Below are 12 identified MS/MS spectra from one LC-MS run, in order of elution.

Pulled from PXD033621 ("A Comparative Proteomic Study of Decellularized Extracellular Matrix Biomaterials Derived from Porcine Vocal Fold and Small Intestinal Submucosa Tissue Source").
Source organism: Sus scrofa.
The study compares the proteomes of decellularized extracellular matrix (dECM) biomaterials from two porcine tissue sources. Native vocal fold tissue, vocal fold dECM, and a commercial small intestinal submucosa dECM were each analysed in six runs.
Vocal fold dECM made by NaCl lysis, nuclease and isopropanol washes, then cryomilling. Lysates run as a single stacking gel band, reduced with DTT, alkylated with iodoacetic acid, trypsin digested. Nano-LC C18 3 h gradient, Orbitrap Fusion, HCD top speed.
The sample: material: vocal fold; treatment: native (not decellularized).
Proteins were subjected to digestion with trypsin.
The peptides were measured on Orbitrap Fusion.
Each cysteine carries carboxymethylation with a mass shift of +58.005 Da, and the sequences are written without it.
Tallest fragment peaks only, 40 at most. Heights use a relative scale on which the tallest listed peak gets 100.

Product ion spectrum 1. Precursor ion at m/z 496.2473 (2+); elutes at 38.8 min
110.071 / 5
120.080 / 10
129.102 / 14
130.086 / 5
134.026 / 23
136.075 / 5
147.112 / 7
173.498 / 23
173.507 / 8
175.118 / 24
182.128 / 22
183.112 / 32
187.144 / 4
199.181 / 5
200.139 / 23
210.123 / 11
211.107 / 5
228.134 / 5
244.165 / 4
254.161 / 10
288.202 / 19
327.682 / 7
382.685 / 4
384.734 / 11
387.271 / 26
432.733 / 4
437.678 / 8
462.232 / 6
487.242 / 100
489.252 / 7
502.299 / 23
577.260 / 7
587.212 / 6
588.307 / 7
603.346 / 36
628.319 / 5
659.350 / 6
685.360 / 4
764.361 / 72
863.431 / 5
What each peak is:
| m/z | ion |
|---|---|
| 175.12 | y(1) +R |
| 288.20 | y(2) +L |
| 387.27 | y(3) +V |
| 502.30 | y(4) +D |
| 603.35 | y(5) +T |
| 764.36 | y(6) +C |
| 382.69 | y(6) 2+ |
| 863.43 | y(7) +V |
| 228.13 | b(2) +QV |
| 210.12 | b(2)-H2O |
| 211.11 | b(2)-NH3 |
| 587.21 | b(5)-H2O |
| 200.14 | a(2) |
| 487.24 | prec-H2O 2+ |
Assignment: QVCTDVLR (confidence 99%)
Calculated monoisotopic mass: 990.4804 Da; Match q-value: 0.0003; Measured neutral mass: 990.480 Da

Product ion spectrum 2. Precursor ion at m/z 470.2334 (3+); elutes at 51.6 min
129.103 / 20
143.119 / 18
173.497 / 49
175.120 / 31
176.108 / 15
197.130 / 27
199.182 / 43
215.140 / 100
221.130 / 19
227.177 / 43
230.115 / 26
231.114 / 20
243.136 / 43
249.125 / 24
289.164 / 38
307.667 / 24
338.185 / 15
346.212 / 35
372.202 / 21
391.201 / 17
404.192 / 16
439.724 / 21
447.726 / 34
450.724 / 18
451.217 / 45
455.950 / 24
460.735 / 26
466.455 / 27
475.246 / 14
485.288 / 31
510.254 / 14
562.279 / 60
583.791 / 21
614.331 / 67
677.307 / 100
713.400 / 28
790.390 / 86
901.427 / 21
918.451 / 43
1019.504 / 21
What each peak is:
| m/z | ion |
|---|---|
| 175.12 | y(1) +R |
| 338.19 | y(2) +Y |
| 475.25 | y(3) +H |
| 562.28 | y(4) +S |
| 677.31 | y(5) +D |
| 790.39 | y(6) +I |
| 918.45 | y(7) +Q |
| 1019.50 | y(8) +T |
| 510.25 | y(8) 2+ |
| 583.79 | y(9) 2+ +F |
| 243.14 | b(2) +LE |
| 901.43 | y(7)-NH3 |
| 450.72 | y(7)-H2O 2+ |
| 451.22 | y(7)-NH3 2+ |
| 215.14 | a(2) |
| 221.13 | int(FT-CO) |
| 230.12 | int(TQ) |
| 231.11 | int(FT-H2O) |
| 249.13 | int(FT) |
Assignment: LEFTQIDSHYR (confidence 99%)
Calculated monoisotopic mass: 1407.6783 Da; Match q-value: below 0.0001; Measured neutral mass: 1407.678 Da

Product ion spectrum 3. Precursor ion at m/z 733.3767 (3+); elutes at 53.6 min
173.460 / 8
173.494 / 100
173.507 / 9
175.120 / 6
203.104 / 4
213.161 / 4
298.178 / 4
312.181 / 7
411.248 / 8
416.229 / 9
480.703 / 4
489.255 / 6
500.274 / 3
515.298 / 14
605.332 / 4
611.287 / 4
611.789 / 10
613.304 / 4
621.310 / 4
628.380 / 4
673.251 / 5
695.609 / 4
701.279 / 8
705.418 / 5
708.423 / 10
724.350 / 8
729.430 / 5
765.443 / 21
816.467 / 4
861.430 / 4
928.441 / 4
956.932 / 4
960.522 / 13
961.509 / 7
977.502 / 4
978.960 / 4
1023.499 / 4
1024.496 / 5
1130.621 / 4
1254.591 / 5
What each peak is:
| m/z | ion |
|---|---|
| 175.12 | y(1) +R |
| 416.23 | y(4) +GSP |
| 515.30 | y(5) +V |
| 628.38 | y(6) +I |
| 729.43 | y(7) +T |
| 816.47 | y(8) +S |
| 960.52 | y(10) +GS |
| 1130.62 | y(12) +GL |
| 203.10 | b(2) +TT |
| 298.18 | b(3)-H2O |
| 500.27 | b(5)-H2O |
Assignment: TTITTTTSSSSGLGSSTIVGSPR (confidence 90%)
Calculated monoisotopic mass: 2197.1074 Da; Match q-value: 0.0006; Measured neutral mass: 2197.108 Da

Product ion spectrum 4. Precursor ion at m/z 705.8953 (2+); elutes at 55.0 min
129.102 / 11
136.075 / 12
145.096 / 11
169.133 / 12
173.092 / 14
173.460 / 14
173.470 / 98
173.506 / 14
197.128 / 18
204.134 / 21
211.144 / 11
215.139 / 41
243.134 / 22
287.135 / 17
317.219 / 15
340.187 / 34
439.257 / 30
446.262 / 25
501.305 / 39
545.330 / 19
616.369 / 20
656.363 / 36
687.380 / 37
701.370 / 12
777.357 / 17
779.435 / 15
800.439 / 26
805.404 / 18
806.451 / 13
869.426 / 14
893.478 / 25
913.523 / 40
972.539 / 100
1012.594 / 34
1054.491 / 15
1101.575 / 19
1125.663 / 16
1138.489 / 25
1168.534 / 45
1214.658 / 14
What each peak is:
| m/z | ion |
|---|---|
| 204.13 | y(2) +GK |
| 501.31 | y(5) +PLS |
| 972.54 | y(10) |
| 1101.58 | y(11) +E |
| 1214.66 | y(12) +L |
| 656.36 | y(13) 2+ +P |
| 197.13 | b(2) +VP |
| 439.26 | b(4) +LE |
| 129.10 | y(1)-H2O |
| 169.13 | a(2) |
| 340.19 | int(PLE) |
Assignment: VPLEPSTSVPLSGK (confidence 90%)
Calculated monoisotopic mass: 1409.7766 Da; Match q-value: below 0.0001; Measured neutral mass: 1409.776 Da

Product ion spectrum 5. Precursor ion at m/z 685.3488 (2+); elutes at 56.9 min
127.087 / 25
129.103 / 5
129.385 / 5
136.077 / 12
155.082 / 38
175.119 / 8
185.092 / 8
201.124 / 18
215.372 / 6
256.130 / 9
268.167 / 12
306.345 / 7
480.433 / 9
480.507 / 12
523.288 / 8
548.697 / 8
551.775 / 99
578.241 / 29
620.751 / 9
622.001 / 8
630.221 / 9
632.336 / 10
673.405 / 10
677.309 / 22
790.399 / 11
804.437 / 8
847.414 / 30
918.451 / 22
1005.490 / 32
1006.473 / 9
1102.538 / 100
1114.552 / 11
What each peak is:
| m/z | ion |
|---|---|
| 175.12 | y(1) +R |
| 578.24 | y(5) |
| 677.31 | y(6) +V |
| 790.40 | y(7) +L |
| 847.41 | y(8) +G |
| 918.45 | y(9) +A |
| 1005.49 | y(10) +S |
| 1102.54 | y(11) +P |
| 551.78 | y(11) 2+ |
| 155.08 | b(2) +GP |
| 268.17 | b(3) +L |
| 523.29 | b(6) +PSA |
| 127.09 | a(2) |
| 185.09 | int(PS) |
| 256.13 | int(PSA) |
Assignment: GPLPSAGLVGCGQR (confidence 99%)
Calculated monoisotopic mass: 1368.6820 Da; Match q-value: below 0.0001; Measured neutral mass: 1368.683 Da

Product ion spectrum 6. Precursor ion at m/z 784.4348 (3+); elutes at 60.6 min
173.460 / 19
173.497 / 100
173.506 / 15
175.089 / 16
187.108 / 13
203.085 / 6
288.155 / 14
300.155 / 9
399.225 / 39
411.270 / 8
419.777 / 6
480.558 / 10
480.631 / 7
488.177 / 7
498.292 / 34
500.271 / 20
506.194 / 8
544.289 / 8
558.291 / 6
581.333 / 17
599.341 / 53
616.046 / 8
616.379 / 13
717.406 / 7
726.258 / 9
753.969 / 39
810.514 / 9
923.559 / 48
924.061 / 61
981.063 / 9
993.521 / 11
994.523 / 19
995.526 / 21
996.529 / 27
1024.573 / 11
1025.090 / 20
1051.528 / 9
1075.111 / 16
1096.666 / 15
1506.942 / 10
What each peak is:
| m/z | ion |
|---|---|
| 1096.67 | y(10) |
| 1506.94 | y(14) |
| 753.97 | y(14) 2+ |
| 810.51 | y(15) 2+ +I |
| 923.56 | y(17) 2+ +PE |
| 981.06 | y(18) 2+ +D |
| 1075.11 | y(20) 2+ +TS |
| 203.09 | b(2) +AM |
| 506.19 | b(5) +TSD |
| 488.18 | b(5)-H2O |
| 175.09 | a(2) |
| 288.16 | int(SVT) |
| 411.27 | int(PGKK) |
| 924.06 | y(17) 2+ M+1 |
Assignment: AMTSDPEIPGKKPESVTPLILK (confidence 90%)
Calculated monoisotopic mass: 2350.2818 Da; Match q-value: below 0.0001; Measured neutral mass: 2350.283 Da

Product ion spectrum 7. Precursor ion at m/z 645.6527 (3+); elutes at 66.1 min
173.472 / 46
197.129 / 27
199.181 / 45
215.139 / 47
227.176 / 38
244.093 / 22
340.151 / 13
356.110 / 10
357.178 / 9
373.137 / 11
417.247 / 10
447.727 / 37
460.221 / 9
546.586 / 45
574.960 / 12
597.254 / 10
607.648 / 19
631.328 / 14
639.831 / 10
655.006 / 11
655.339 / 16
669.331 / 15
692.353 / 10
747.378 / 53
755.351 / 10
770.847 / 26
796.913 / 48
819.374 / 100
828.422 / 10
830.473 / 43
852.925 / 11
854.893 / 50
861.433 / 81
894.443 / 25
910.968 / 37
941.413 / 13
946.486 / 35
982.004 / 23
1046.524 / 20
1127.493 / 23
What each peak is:
| m/z | ion |
|---|---|
| 755.35 | y(5) |
| 941.41 | y(7) +AD |
| 1127.49 | y(8) +W |
| 770.85 | y(12) 2+ |
| 819.37 | y(13) 2+ +P |
| 546.59 | y(13) 3+ |
| 854.89 | y(14) 2+ +A |
| 227.18 | b(2) +LL |
| 199.18 | a(2) |
| 357.18 | int(QEV) |
Assignment: LLAPGQEVWADKYCQR (confidence 90%)
Calculated monoisotopic mass: 1933.9356 Da; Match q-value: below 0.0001; Measured neutral mass: 1933.936 Da

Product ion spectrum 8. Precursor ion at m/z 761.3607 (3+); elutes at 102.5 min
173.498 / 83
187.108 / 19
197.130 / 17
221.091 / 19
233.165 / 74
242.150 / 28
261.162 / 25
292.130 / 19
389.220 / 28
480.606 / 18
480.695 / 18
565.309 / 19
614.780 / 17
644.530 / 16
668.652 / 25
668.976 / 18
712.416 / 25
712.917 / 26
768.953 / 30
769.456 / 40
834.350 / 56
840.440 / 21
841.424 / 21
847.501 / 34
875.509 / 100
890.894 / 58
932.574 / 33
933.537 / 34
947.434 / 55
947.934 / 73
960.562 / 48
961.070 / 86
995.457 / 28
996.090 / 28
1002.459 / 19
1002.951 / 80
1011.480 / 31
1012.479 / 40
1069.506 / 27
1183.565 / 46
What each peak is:
| m/z | ion |
|---|---|
| 565.31 | y(4) |
| 840.44 | y(6) +FQ |
| 1069.51 | y(8) +ND |
| 1183.57 | y(9) +N |
| 834.35 | y(13) 2+ |
| 890.89 | y(14) 2+ +L |
| 947.43 | y(15) 2+ +L |
| 1011.48 | y(16) 2+ +Q |
| 261.16 | b(2) +FL |
| 389.22 | b(3) +Q |
| 1002.46 | y(16)-H2O 2+ |
| 1002.95 | y(16)-NH3 2+ |
| 233.17 | a(2) |
| 947.93 | y(15) 2+ M+1 |
Assignment: FLQLLCEGHNNDFQNYLR (confidence 90%)
Calculated monoisotopic mass: 2281.0586 Da; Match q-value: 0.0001; Measured neutral mass: 2281.060 Da

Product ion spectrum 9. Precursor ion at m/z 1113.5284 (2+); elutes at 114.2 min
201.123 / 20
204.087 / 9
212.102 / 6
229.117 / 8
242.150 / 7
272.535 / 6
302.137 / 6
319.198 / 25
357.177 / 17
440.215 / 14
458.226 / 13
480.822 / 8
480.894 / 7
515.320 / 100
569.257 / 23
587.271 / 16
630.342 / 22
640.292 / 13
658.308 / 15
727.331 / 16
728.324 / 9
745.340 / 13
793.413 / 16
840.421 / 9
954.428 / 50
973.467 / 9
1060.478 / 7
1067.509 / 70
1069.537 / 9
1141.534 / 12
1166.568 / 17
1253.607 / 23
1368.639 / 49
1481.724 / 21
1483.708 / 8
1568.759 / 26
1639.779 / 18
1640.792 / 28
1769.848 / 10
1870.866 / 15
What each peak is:
| m/z | ion |
|---|---|
| 319.20 | y(3) +TAK |
| 515.32 | y(5) +PV |
| 630.34 | y(6) +D |
| 793.41 | y(7) +Y |
| 954.43 | y(8) +C |
| 1067.51 | y(9) +L |
| 1166.57 | y(10) +V |
| 1253.61 | y(11) +S |
| 1368.64 | y(12) +D |
| 1481.72 | y(13) +L |
| 1568.76 | y(14) +S |
| 1639.78 | y(15) +A |
| 229.12 | b(2) +DL |
| 357.18 | b(3) +Q |
| 458.23 | b(4) +T |
| 587.27 | b(5) +E |
| 658.31 | b(6) +A |
| 745.34 | b(7) +S |
| 1060.48 | b(10) +LDS |
| 440.22 | b(4)-H2O |
| 569.26 | b(5)-H2O |
| 640.29 | b(6)-H2O |
| 727.33 | b(7)-H2O |
| 840.42 | b(8)-H2O |
| 1141.53 | b(11)-H2O |
| 201.12 | a(2) |
| 242.15 | int(LQ) |
| 302.14 | int(TEA) |
| 1640.79 | y(15) M+1 |
Assignment: DLQTEASLDSVLCYDPVTAK (confidence 99%)
Calculated monoisotopic mass: 2225.0409 Da; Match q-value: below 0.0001; Measured neutral mass: 2225.042 Da

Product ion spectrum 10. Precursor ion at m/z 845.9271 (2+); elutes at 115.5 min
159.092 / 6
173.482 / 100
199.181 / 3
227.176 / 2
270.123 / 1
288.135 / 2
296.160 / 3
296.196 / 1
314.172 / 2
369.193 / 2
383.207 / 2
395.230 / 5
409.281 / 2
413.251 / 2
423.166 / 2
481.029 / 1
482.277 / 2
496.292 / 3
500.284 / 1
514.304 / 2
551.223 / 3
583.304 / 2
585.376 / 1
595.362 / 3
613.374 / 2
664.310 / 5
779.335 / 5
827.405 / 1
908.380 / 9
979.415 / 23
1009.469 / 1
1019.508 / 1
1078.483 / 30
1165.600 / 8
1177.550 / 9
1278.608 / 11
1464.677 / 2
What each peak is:
| m/z | ion |
|---|---|
| 423.17 | y(3) +SCR |
| 551.22 | y(4) +Q |
| 664.31 | y(5) +I |
| 779.34 | y(6) +D |
| 908.38 | y(7) +E |
| 979.42 | y(8) +A |
| 1078.48 | y(9) +V |
| 1177.55 | y(10) +V |
| 1278.61 | y(11) +T |
| 1464.68 | y(12) +W |
| 227.18 | b(2) +LL |
| 413.25 | b(3) +W |
| 514.30 | b(4) +T |
| 613.37 | b(5) +V |
| 496.29 | b(4)-H2O |
| 595.36 | b(5)-H2O |
| 199.18 | a(2) |
| 585.38 | a(5) |
| 270.12 | int(WT-H2O) |
| 288.14 | int(WT) |
| 500.28 | int(LWTV) |
| 159.09 | imm(W) |
Assignment: LLWTVVAEDIQSCR (confidence 99%)
Calculated monoisotopic mass: 1689.8396 Da; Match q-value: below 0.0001; Measured neutral mass: 1689.840 Da

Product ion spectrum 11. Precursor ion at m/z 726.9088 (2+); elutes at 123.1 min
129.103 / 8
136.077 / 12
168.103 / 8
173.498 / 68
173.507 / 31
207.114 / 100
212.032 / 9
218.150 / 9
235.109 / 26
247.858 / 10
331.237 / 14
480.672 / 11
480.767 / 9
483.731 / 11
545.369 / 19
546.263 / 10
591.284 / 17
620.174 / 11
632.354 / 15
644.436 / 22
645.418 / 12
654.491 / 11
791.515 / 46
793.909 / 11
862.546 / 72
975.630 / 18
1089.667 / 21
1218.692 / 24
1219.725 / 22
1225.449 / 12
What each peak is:
| m/z | ion |
|---|---|
| 218.15 | y(2) +AK |
| 331.24 | y(3) +L |
| 545.37 | y(5) +TL |
| 644.44 | y(6) +V |
| 791.52 | y(7) +F |
| 862.55 | y(8) +A |
| 975.63 | y(9) +L |
| 1089.67 | y(10) +N |
| 1218.69 | y(11) +E |
| 235.11 | b(2) +SF |
| 591.28 | b(5) +ENL |
| 129.10 | y(1)-H2O |
| 207.11 | a(2) |
Assignment: SFENLAFVTLLAK (confidence 99%)
Calculated monoisotopic mass: 1451.8024 Da; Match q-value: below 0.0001; Measured neutral mass: 1451.803 Da

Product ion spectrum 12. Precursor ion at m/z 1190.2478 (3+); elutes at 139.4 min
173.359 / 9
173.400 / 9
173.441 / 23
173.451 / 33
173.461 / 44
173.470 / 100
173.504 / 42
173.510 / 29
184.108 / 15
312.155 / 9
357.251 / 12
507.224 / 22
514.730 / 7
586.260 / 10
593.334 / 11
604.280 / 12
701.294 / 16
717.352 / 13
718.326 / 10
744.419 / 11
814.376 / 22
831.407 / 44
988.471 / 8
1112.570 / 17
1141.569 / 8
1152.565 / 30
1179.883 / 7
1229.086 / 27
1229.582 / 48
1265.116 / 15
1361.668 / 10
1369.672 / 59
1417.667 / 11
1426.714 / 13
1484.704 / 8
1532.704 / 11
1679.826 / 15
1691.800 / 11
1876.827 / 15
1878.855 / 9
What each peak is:
| m/z | ion |
|---|---|
| 357.25 | y(3) +PIK |
| 744.42 | y(7) |
| 1141.57 | y(10) +CHV |
| 1417.67 | y(12) +FE |
| 1532.70 | y(13) +D |
| 1876.83 | y(17) |
| 988.47 | y(18) 2+ +V |
| 1229.09 | y(23) 2+ |
| 1369.67 | y(26) 2+ +PLA |
| 718.33 | b(6) |
| 831.41 | b(7) +I |
| 1112.57 | b(10) +PLA |
| 586.26 | b(5)-NH3 |
| 701.29 | b(6)-NH3 |
| 814.38 | b(7)-NH3 |
| 184.11 | a(2) |
| 312.16 | int(PVD) |
| 507.22 | int(PFFD) |
| 593.33 | int(PLAPVD) |
| 604.28 | int(PPFFD) |
| 1229.58 | y(23) 2+ M+1 |
Assignment: NPPFFDIPLAPVDAVVGESADFECHVTGTQPIK (confidence 90%)
Calculated monoisotopic mass: 3567.7232 Da; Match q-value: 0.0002; Measured neutral mass: 3567.722 Da